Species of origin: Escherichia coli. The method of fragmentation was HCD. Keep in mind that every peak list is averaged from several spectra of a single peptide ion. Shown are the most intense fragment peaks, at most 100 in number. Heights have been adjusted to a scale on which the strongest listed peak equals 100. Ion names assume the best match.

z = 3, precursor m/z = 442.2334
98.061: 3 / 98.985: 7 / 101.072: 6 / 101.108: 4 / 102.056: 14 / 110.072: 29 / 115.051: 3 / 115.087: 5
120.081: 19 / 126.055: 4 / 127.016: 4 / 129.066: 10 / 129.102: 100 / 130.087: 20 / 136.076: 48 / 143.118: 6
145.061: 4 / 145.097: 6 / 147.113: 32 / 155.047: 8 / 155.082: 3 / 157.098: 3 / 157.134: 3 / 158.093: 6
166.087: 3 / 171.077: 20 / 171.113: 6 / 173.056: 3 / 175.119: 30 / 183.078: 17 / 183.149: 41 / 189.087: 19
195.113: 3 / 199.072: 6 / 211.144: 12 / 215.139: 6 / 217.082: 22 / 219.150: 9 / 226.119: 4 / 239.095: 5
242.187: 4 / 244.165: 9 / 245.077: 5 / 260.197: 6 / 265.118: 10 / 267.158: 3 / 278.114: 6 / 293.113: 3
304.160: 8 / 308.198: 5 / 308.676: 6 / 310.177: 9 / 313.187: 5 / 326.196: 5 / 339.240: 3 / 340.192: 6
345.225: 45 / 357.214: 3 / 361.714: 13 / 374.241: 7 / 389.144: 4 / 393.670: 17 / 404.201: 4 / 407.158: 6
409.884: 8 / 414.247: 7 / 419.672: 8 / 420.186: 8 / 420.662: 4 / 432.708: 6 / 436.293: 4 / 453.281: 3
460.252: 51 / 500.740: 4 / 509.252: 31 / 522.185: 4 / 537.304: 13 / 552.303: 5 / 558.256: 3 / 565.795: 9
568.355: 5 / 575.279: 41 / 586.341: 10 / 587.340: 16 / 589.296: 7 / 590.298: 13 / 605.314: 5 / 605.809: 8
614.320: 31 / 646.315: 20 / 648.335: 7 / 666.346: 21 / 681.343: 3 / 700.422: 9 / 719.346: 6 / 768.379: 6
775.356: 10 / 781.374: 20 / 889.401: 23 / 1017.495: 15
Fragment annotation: 175.12 is y1 | 345.23 is y3 | 460.25 is y4 | 575.28 is y5 | 646.32 is y6 | 775.36 is y7 | 889.40 is y8 | 1017.50 is y9 | 509.25 is y9++ | 565.80 is y10++ | 614.32 is y11++ | 409.88 is y11+++ | 195.11 is b2 | 308.20 is b3 | 436.29 is b4 | 340.19 is b6++ | 158.09 is y1-NH3 | 558.26 is y5-NH3 | 500.74 is y9-NH3++ | 605.31 is y11-H2O++ | 605.81 is y11-NH3++ | 267.16 is b5-NH3++ | 339.24 is PIK internal | 453.28 is PIKN internal | 101.11 is imm(K) | 102.06 is imm(E)
Sequences that fit:
- PPIKNEADN[Deamidated]GLR	99%
Monoisotopic mass: 1323.6783 Da
Share of listed intensity explained: 32%
Source protein: Peptidyl-prolyl cis-trans isomerase A (ppiA, P0AFL3)
Protein positions: 95-106
Taxon: Escherichia coli
Order not fixed by the main ion series: G10-L11